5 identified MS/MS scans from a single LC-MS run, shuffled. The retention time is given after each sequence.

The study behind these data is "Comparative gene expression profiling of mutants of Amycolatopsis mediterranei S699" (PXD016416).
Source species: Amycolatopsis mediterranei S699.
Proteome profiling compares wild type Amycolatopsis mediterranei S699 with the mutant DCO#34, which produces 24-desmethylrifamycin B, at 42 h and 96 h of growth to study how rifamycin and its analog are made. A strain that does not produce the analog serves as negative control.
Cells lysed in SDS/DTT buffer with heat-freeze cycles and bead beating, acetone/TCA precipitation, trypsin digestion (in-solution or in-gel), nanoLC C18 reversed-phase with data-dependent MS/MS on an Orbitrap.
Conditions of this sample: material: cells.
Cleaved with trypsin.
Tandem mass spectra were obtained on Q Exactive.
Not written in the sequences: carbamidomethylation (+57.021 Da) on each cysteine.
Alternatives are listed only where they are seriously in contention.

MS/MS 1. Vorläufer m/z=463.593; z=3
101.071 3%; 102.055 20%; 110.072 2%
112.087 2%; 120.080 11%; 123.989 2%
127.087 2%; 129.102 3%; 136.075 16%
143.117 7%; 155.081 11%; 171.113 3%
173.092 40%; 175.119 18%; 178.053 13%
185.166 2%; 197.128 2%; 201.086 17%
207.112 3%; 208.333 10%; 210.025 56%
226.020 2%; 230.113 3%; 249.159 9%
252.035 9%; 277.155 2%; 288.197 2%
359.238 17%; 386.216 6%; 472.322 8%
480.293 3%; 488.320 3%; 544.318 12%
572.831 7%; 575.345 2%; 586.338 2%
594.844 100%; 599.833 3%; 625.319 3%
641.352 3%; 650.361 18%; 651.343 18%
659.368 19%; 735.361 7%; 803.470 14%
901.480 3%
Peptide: AETQRPSFIALR, probability 99%
Annotation: 175.119 y1; 359.238 y3; 472.322 y4; 803.470 y7; 480.293 y8^2; 544.318 y9^2; 594.844 y10^2; 659.368 y11^2; 201.086 b2; 586.338 y10-17^2; 650.361 y11-18^2; 173.092 a2; 230.113 internal TQ; 386.216 internal TQR; 101.071 imm(Q); 102.055 imm(E); 112.087 imm(R-17); 120.080 imm(F)
RT: 36.8 min

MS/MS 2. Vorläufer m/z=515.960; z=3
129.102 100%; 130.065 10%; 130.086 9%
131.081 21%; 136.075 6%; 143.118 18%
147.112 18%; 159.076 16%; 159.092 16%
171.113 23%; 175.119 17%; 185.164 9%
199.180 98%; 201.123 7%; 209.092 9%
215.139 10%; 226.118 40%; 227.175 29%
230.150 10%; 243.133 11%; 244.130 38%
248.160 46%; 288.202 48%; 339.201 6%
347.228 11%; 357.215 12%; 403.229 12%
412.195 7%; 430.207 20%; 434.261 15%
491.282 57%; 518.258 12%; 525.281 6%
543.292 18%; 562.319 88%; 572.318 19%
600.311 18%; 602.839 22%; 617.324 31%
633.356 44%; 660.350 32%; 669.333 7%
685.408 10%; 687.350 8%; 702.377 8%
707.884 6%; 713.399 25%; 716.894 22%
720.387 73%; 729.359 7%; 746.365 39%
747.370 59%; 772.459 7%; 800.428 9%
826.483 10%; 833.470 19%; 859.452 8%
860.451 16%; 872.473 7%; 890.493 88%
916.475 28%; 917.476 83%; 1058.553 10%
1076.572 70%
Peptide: ILDKWGLSAAGSVTK, probability 99%
Annotation: 147.112 y1; 248.160 y2; 347.228 y3; 434.261 y4; 491.282 y5; 562.319 y6; 633.356 y7; 720.387 y8; 833.470 y9; 890.493 y10; 1076.572 y11; 602.839 y12^2; 660.350 y13^2; 716.894 y14^2; 227.175 b2; 713.399 b6; 826.483 b7; 129.102 y1-18; 130.086 y1-17; 230.150 y2-18; 702.377 y8-18; 1058.553 y11-18; 707.884 y14-18^2; 199.180 a2; 131.081 internal SA-28; 159.076 internal SA; 201.123 internal LS; 244.130 internal DK; 357.215 internal LDK; 430.207 internal DKW; 543.292 internal LDKW; 159.092 imm(W)
Likely interfering peptide: IGIEVDDLR, charge 2, m/z 515.28; its peaks: 171.113 b2; 175.119 y1; 288.202 y2; 403.229 y3; 518.258 y4; 617.324 y5; 746.365 y6; 859.452 y7; 916.475 y8
RT: 40.9 min

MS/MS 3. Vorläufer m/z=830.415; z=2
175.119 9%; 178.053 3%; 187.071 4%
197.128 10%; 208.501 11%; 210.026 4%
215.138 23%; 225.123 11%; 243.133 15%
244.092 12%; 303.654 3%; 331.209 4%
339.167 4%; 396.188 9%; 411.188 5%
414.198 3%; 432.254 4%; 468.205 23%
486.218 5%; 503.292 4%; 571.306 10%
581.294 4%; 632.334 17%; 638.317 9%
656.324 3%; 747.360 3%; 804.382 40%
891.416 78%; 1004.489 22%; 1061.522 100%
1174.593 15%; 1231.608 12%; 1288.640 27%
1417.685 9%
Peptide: ELEGGLGLSGDEATGVR, probability 99%
Annotation: 175.119 y1; 331.209 y3; 432.254 y4; 503.292 y5; 632.334 y6; 747.360 y7; 804.382 y8; 891.416 y9; 1004.489 y10; 1061.522 y11; 1174.593 y12; 1231.608 y13; 1288.640 y14; 1417.685 y15; 243.133 b2; 486.218 b5; 656.324 b7; 225.123 b2-18; 411.188 b4-18; 468.205 b5-18; 581.294 b6-18; 638.317 b7-18; 215.138 a2; 187.071 internal EG; 244.092 internal EGG
RT: 46.5 min

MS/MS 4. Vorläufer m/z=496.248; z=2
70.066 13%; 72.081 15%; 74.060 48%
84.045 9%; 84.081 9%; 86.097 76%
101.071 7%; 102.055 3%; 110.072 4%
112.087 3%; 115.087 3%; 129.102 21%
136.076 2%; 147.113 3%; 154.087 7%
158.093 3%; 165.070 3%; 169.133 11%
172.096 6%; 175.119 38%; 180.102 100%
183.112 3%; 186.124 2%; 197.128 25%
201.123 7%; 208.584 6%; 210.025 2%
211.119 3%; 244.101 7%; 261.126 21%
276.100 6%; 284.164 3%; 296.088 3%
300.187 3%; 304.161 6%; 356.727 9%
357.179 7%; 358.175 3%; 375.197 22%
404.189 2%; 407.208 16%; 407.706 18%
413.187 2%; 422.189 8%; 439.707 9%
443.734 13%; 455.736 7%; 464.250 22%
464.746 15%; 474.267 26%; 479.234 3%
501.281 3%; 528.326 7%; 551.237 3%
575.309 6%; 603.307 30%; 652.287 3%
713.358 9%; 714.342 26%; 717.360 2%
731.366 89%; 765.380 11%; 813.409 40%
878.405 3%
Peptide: LM[Oxidation]QEVAER, probability 99%
Annotation: 175.119 y1; 304.161 y2; 375.197 y3; 474.267 y4; 603.307 y5; 731.366 y6; 878.405 y7; 439.707 y7^2; 261.126 b2; 158.093 y1-17; 358.175 y3-17; 713.358 y6-18; 714.342 y6-17; 357.179 y6-18^2; 407.706 y7-64^2; 197.128 b2-64; 464.250 prec-64^2; 276.100 internal M[Oxidation]Q; 72.081 imm(V); 84.045 imm(E-18); 86.097 imm(L/I); 101.071 imm(Q); 102.055 imm(E); 112.087 imm(R-17)
RT: 28.4 min

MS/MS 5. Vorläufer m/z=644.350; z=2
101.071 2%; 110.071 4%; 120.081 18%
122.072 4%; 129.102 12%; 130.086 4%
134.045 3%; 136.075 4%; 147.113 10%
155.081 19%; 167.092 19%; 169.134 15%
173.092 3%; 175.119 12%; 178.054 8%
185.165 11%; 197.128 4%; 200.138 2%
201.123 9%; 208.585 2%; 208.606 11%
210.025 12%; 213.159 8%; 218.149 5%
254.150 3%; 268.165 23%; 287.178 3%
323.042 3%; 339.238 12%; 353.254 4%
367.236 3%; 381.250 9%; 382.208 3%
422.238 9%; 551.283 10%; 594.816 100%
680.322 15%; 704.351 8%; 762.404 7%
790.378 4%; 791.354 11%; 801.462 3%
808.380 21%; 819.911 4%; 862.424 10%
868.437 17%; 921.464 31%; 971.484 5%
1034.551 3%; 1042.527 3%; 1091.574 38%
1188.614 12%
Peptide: VPGLLQEEGFAK, probability 99%
Annotation: 147.113 y1; 218.149 y2; 422.238 y4; 551.283 y5; 680.322 y6; 808.380 y7; 921.464 y8; 1034.551 y9; 1091.574 y10; 1188.614 y11; 594.816 y11^2; 197.128 b2; 254.150 b3; 367.236 b4; 129.102 y1-18; 130.086 y1-17; 200.138 y2-18; 201.123 y2-17; 790.378 y7-18; 791.354 y7-17; 169.134 a2; 339.238 a4; 155.081 internal PG; 268.165 internal PGL; 381.250 internal PGLL; 101.071 imm(Q); 120.081 imm(F)
RT: 51.4 min